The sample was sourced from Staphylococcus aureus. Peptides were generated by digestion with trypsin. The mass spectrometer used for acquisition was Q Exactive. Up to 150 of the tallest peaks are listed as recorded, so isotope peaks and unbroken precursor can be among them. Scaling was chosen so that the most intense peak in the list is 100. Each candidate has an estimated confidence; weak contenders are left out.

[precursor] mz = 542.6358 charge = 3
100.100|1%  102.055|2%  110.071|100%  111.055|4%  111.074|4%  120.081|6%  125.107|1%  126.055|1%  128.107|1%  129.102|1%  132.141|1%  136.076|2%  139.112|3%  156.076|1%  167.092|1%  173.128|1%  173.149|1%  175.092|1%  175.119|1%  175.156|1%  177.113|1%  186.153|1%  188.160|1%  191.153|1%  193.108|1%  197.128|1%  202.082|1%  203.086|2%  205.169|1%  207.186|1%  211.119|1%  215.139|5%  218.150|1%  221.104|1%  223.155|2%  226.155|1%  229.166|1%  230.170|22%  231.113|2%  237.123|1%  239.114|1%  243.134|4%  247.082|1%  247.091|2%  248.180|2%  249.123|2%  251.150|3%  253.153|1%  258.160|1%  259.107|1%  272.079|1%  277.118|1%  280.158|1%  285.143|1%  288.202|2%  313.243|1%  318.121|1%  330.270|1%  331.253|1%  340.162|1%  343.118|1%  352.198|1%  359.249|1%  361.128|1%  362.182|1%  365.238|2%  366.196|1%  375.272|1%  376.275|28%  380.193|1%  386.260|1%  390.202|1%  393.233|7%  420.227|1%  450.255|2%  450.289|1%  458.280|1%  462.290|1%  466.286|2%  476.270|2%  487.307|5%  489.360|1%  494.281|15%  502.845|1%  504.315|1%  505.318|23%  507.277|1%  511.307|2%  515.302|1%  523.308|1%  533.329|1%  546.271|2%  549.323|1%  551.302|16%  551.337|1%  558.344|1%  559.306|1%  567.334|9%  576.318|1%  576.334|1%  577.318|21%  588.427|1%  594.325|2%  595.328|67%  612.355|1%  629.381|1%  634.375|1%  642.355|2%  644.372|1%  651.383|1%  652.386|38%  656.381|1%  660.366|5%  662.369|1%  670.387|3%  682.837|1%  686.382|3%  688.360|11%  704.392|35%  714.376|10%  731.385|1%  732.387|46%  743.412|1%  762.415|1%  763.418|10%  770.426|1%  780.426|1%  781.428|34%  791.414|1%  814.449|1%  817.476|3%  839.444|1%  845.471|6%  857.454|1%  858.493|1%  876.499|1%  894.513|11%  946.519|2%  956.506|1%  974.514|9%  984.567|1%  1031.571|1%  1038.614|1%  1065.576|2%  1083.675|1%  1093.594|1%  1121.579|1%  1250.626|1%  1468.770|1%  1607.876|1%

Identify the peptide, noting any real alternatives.
(tmt)-YTTHLEFEK(tmt)
Reliability: 99%

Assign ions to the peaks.
102.055 imm. E | 110.071 imm. H | 111.074 imm. H isotope | 120.081 imm. F | 136.076 imm. Y | 211.119 internal TH-CO | 215.139 internal LE-CO | 221.104 internal TH-H2O | 223.155 internal HL-CO | 230.170 whole tag | 239.114 internal TH | 243.134 internal LE | 249.123 internal EF-CO | 251.150 internal HL | 259.107 internal EF-H2O | 277.118 internal EF | 340.162 internal TTH | 352.198 internal THL | 359.249 y1-NH3+ | 362.182 internal HLE-H2O | 365.238 a1+ | 376.275 y1+ | 380.193 internal HLE | 390.202 internal LEF | 393.233 b1+ | 466.286 a2+ | 476.270 b2-H2O+ | 487.307 y2-H2O+ | 494.281 b2+ | 505.318 y2+ | 567.334 a3+ | 577.318 b3-H2O+ | 595.328 b3+ | 634.375 y3-H2O+ | 652.386 y3+ | 704.392 a4+ | 714.376 b4-H2O+ | 732.387 b4+ | 763.418 y4-H2O+ | 781.428 y4+ | 817.476 a5+ | 845.471 b5+ | 876.499 y5-H2O+ | 894.513 y5+ | 946.519 a6+ | 956.506 b6-H2O+ | 974.514 b6+ | 1031.571 y6+ | 1121.579 b7+ | 1250.626 b8+

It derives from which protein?
Iron-regulated surface determinant protein A (isdA, P0C1S5), residues 170 to 178; it is shared, with other genes numbering 5.

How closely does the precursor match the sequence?
Calc. m/z 542.6362, error -0.7 ppm.

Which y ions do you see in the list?
y1, y2, y3, y4, y5 and y6.